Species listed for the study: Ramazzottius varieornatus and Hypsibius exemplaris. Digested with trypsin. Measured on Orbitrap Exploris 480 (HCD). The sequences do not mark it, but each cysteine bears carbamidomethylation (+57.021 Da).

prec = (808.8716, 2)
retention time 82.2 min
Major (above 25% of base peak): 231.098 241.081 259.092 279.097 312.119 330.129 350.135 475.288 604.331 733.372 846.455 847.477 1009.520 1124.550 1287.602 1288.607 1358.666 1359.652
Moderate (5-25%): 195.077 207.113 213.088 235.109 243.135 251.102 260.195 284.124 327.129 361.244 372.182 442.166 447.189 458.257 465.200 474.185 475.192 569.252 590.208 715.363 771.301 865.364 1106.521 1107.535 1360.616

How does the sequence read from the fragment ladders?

The precursor is at m/z 808.8716, its charge is 2+, and its neutral mass is 1615.729 Da.

Reading the y ions from the C-terminus, with water plus a proton (19.018) as the start:
y2 260.195: +241.177 = a gap that may be K + L/I (this step gives no order)
y3 361.244: +101.049 = T
y4 475.288: +114.044 = N
y5 604.331: +129.043 = E
y6 733.372: +129.041 = E
y7 846.455: +113.083 = L/I
y8 1009.520: +163.065 = Y
y9 1124.550: +115.030 = D
y10 1287.602: +163.052 = Y
Remaining mass between the last y ion and MH+: 329.13 = an open gap

Beginning at a proton (1.007), read the b ions from the N-terminus:
b2 259.092: +258.085 = a mass that would fit E + E
b3 330.129: +71.037 = A

The steps fix [gap 258.085]AYDYLEENT[gap 241.177], where a mass stands for residues that they leave open. Any L could be I.

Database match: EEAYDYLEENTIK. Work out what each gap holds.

Gap 258.085 -> EE (258.085)
Gap 241.177 -> IK (241.179)
Whole peptide: calculated 1615.725 Da, measured 1615.729.

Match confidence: very high
Identified fragments:
260.20  y2
361.24  y3
475.29  y4
604.33  y5
733.37  y6
846.46  y7
1009.52  y8
1124.55  y9
1287.60  y10
259.09  b2
330.13  b3
458.26  y4-NH3
715.36  y6-H2O
241.08  b2-H2O
312.12  b3-H2O
590.21  b5-H2O
231.10  a2
207.11  int. AY-CO
235.11  int. AY
243.14  int. LE
251.10  int. YD-CO
279.10  int. YD
350.14  int. AYD
474.19  int. EENT
1288.61  y10 13C